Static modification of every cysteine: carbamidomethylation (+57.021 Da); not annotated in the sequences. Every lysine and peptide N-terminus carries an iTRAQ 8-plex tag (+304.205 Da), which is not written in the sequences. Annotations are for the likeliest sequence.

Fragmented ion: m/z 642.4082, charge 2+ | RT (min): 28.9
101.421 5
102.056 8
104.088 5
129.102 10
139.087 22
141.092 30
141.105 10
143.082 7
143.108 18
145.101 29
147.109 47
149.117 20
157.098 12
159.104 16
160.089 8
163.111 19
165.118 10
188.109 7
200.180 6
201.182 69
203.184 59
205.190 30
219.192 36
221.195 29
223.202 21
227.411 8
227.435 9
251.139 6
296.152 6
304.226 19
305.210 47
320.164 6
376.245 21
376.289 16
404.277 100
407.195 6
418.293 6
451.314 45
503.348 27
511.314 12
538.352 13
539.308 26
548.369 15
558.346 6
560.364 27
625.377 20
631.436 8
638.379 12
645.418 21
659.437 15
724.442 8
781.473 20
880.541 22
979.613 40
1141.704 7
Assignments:
- y1 +K, 451.314
- y2 +S, 538.352
- y3 +S, 625.377
- y4 +V, 724.442
- y5 +G, 781.473
- y6 +V, 880.541
- b1 +V, 404.277
- b2 +V, 503.348
- b3 +G, 560.364
- b4 +V, 659.437
- a1, 376.289
- tag ion, 305.210
Potential peptides:
1. VVGVSSK (confidence 99%)
Molecular formula: C43[13C]14H102N14[15N]2O16
Calculated monoisotopic mass: 1282.8070 Da
Mass error: -4.0 ppm
Intensity explained: 32%
Measured neutral mass: 1282.802 Da
Residues the ladder does not order: none

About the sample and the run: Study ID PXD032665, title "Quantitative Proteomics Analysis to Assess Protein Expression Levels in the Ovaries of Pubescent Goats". The sample was taken from Capra hircus. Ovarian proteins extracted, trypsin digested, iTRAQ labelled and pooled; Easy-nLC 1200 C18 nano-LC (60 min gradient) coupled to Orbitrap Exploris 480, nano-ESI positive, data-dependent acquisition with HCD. Conditions of this sample: strain: Anhui white goat; material: ovary; itraq mix: prepubertal and pubertal ovaries. For digestion, trypsin was used.